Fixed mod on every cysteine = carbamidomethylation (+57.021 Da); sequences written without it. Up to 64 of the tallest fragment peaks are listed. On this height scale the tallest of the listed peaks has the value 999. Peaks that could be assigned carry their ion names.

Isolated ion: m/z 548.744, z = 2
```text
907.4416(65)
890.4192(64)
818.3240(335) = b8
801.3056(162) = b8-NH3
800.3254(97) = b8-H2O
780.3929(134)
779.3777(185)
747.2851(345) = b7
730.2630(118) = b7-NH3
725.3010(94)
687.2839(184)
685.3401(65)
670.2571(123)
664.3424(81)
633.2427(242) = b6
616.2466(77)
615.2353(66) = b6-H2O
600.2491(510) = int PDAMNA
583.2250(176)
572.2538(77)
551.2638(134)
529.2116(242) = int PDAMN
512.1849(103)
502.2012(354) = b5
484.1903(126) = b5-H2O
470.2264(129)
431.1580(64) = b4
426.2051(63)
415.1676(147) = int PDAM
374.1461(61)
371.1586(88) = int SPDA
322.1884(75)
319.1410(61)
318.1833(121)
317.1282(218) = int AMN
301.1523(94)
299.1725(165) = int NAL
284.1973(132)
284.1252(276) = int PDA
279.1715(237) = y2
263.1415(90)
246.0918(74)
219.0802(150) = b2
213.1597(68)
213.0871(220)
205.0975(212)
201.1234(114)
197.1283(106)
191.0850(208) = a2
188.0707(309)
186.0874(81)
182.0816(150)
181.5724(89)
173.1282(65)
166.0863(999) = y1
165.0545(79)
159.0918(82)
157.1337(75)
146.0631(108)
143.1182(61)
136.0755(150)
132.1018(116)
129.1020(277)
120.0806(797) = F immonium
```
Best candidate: MSPDAMNALF [high]
Modifications: none | Molecular formula: C47H73N11O15S2 | Calculated mass: 1095.4729 Da | Backbone bonds with an ion: 7 of 9 | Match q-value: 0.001 | Protein match: Heat shock 70 kDa protein 12A (HSPA12A, O43301) | Protein's organism: Homo sapiens | Precursor neutral mass: 1095.473 Da | Termini: one end was not made by the enzyme

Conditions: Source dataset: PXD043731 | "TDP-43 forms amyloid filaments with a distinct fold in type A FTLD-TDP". Taxonomy: Homo sapiens. The study determines cryo-EM structures of assembled TDP-43 filaments from prefrontal cortex of individuals with type A FTLD-TDP. Mass spectrometry of the sarkosyl-insoluble, pronase-treated filament fraction was used to identify post-translational modifications of assembled TDP-43. The two runs are STAGE-tip fractions of chymotryptic digests; there is no control group. Digestion of the proteins employed chymotrypsin. Fragment spectra were generated by HCD and measured on Orbitrap Eclipse.